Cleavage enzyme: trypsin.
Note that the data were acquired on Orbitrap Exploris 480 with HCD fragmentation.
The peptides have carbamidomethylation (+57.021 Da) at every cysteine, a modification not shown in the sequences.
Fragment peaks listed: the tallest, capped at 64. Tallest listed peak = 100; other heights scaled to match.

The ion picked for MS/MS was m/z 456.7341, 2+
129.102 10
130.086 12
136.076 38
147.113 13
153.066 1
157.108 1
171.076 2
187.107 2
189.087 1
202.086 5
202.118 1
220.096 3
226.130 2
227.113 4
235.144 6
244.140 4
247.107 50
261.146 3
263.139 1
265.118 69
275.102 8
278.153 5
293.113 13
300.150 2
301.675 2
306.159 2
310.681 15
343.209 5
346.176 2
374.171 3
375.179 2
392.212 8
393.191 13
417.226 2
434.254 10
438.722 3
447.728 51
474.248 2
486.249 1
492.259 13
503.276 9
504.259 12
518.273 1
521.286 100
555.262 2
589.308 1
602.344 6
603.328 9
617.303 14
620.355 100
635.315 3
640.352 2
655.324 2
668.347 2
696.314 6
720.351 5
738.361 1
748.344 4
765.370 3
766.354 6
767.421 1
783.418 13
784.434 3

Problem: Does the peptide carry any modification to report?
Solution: No, none.

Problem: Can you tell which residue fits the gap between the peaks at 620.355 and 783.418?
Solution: A residue mass of 163.063, that of tyrosine (Y), matches the observed gap of 163.063.

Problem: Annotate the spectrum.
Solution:
- 147.113: y1+ +K
- 278.153: y2+ +M
- 434.254: y3+ +R
- 521.286: y4+ +S
- 261.146: y4++
- 620.355: y5+ +V
- 310.681: y5++
- 783.418: y6+ +Y
- 392.212: y6++
- 293.113: b2+ +EY
- 635.315: b5+ +VSR
- 766.354: b6+ +M
- 129.102: y1-H2O+
- 130.086: y1-NH3+
- 417.226: y3-NH3+
- 503.276: y4-H2O+
- 504.259: y4-NH3+
- 602.344: y5-H2O+
- 603.328: y5-NH3+
- 301.675: y5-H2O++
- 275.102: b2-H2O+
- 374.171: b3-H2O+
- 617.303: b5-H2O+
- 748.344: b6-H2O+
- 265.118: a2+
- 738.361: a6+
- 447.728: prec-H2O++
- 187.107: VS internal
- 226.130: SR-H2O internal
- 235.144: YV-CO internal
- 244.140: SR internal
- 263.139: YV internal
- 343.209: VSR internal
- 375.179: SRM internal
- 474.248: VSRM internal
- 136.076: immonium Y

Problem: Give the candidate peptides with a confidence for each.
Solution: EYVSRMK
Match confidence: 99%

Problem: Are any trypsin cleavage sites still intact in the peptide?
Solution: 1: after R5.

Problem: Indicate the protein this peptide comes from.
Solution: Heat shock protein 83 (LOC113496266, A0A7E5VSK5), residues 470 to 476.